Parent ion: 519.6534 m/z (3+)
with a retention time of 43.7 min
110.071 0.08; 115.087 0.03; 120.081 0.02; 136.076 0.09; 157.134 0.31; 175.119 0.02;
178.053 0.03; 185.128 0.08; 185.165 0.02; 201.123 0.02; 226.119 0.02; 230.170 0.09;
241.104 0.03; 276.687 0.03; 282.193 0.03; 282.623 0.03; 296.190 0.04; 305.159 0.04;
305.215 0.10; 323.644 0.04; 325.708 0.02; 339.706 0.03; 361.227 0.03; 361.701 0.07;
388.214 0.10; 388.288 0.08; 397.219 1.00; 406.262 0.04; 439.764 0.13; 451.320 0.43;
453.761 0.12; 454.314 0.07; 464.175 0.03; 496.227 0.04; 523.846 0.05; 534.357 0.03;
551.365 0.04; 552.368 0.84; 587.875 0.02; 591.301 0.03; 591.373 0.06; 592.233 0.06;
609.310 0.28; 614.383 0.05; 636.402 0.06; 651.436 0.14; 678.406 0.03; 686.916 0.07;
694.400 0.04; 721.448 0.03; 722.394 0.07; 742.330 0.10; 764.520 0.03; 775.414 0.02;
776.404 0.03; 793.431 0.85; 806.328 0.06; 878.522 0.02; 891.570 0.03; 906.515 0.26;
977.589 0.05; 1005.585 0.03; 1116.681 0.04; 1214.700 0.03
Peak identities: 451.320 [y1]; 552.368 [y2]; 276.687 [y2^2+]; 651.436 [y3]; 764.520 [y4]; 686.916 [y9^2+]; 185.128 [b2]; 454.314 [b4]; 591.373 [b5]; 296.190 [b5^2+]; 678.406 [b6]; 339.706 [b6^2+]; 793.431 [b7]; 397.219 [b7^2+]; 906.515 [b8]; 453.761 [b8^2+]; 1005.585 [b9]; 534.357 [y2-H2O]; 775.414 [b7-H2O]; 776.404 [b7-NH3]; 388.214 [b7-H2O^2+]; 157.134 [a2]; 878.522 [a8]; 977.589 [a9]; 201.123 [internal VT]; 496.227 [internal RHSD]; 110.071 [imm(H)]; 305.215 [cleaved tag]
Proposed peptide: AIIRHSDLVTK[TMTpro]
Estimated confidence: very high
Mods: a TMTpro tag on K11 | Theoretical neutral mass: 1555.9371 Da | Precursor error: +0.8 ppm | Intensity explained: 72% | Bonds covered: 8 of 10 | Measured neutral mass: 1555.938 Da

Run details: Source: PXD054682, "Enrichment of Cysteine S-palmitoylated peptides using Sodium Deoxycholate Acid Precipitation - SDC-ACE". Organisms in this study: Acyrthosiphon pisum and Mus musculus. Carbonate membrane enrichment, NEM blocking of free cysteines, Lys-C/trypsin digestion, TMTpro labelling, SDC acid precipitation, DTT de-palmitoylation and iodoacetamide alkylation, high-pH RP fractionation into 20 fractions; nanoLC C18, Orbitrap Exploris 480, HCD. Sample conditions: material: tissue membrane protein fraction (pooled TMT mix of six tissues); tmt channels: kidney, heart, brain, liver, brown adipose tissue, white adipose tissue (2 replicates each), tissue mixture; extract: SDC-ACE enriched de-palmitoylated peptides; method: TMTpro labelling, high pH RP fractionation, Orbitrap Exploris 480, HCD; fraction: high pH fraction 04. Proteins were proteolysed with trypsin. Fragment ions were generated by HCD.